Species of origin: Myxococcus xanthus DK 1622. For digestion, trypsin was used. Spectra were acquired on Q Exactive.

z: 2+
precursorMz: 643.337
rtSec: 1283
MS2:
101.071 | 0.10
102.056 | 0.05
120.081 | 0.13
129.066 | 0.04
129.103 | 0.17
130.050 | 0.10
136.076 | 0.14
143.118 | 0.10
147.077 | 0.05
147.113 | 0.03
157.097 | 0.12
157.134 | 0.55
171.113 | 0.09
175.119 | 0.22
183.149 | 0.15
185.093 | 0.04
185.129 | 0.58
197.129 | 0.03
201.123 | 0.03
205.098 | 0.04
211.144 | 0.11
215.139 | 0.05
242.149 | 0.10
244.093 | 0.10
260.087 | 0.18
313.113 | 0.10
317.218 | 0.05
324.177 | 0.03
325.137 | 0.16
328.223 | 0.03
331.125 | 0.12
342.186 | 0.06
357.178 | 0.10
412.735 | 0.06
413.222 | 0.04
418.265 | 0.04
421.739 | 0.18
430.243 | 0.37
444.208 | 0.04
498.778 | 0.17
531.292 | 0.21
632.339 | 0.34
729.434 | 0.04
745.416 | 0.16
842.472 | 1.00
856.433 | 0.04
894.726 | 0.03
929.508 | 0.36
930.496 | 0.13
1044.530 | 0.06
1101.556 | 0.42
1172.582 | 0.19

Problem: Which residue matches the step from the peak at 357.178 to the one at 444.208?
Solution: Measured gap 87.030 versus residue mass 87.032: a match to serine (S).

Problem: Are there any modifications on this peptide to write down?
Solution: No, there is none to report.

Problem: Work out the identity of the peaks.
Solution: 175.119 is y1 +R, 430.243 is y4 +PGT, 531.292 is y5 +T, 632.339 is y6 +T, 745.416 is y7 +L, 842.472 is y8 +P, 421.739 is y8++, 929.508 is y9 +S, 1044.530 is y10 +D, 1101.556 is y11 +G, 1172.582 is y12 +A, 185.129 is b2 +IA, 242.149 is b3 +G, 357.178 is b4 +D, 444.208 is b5 +S, 856.433 is b9, 413.222 is y4-NH3, 412.735 is y8-H2O++, 157.134 is a2, 101.071 is AG-CO internal, 129.066 is AG internal, 157.097 is SP-CO internal, 183.149 is PL-CO internal, 185.093 is SP internal, 197.129 is LT-H2O internal, 211.144 is PL internal, 215.139 is LT internal, 244.093 is AGD internal, 260.087 is GDS internal, 331.125 is AGDS internal

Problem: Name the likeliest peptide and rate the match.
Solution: IAGDSPLTTPGTR [very likely, 90%]

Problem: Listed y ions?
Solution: y1, y4, y5, y6, y7, y8, y9, y10, y11 and y12.